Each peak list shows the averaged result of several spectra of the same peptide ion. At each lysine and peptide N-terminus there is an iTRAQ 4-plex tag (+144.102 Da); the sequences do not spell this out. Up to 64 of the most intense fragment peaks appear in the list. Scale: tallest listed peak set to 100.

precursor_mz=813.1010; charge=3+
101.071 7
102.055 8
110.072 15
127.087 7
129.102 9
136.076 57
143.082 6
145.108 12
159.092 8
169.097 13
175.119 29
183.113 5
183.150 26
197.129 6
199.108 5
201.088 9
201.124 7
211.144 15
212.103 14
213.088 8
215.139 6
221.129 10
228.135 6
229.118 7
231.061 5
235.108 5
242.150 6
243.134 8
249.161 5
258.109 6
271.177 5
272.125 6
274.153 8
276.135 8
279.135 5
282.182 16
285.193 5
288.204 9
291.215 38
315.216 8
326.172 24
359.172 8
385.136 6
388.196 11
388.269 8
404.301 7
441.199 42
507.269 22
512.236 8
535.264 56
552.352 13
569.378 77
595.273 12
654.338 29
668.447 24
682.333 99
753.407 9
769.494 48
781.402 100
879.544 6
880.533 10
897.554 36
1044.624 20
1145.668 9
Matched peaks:
175.119 y(1) +R
288.204 y(2) +I
569.378 y(5) +PAL
285.193 y(5)++
668.447 y(6) +V
769.494 y(7) +T
897.554 y(8) +Q
1044.624 y(9) +F
1145.668 y(10) +T
274.153 b(1) +E
388.196 b(2) +N
535.264 b(3) +F
682.333 b(4) +F
781.402 b(5) +V
271.177 y(2)-NH3
552.352 y(5)-NH3
879.544 y(8)-H2O
880.533 y(8)-NH3
507.269 a(3)
654.338 a(4)
753.407 a(5)
169.097 int(PA)
183.113 int(TV-H2O)
183.150 int(PI-CO)
197.129 int(VP)
201.124 int(TV)
211.144 int(PI)
229.118 int(ID)
231.061 int(DD)
276.135 int(FQ)
282.182 int(PAL)
326.172 int(PID)
441.199 int(PIDD)
512.236 int(PIDDA)
101.071 imm(Q)
102.055 imm(E)
145.108 whole tag
Match: ENFFVPIDDATFQTVPALIR
Conf.: very high, 99%
Modified residues: only the fixed ones | Formula: C111[13C]3H173N26[15N]O32 | Theoretical neutral mass: 2436.2811 Da | Bonds covered: 13 of 19

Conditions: This one is from Plasmodium falciparum. Fragmented using HCD.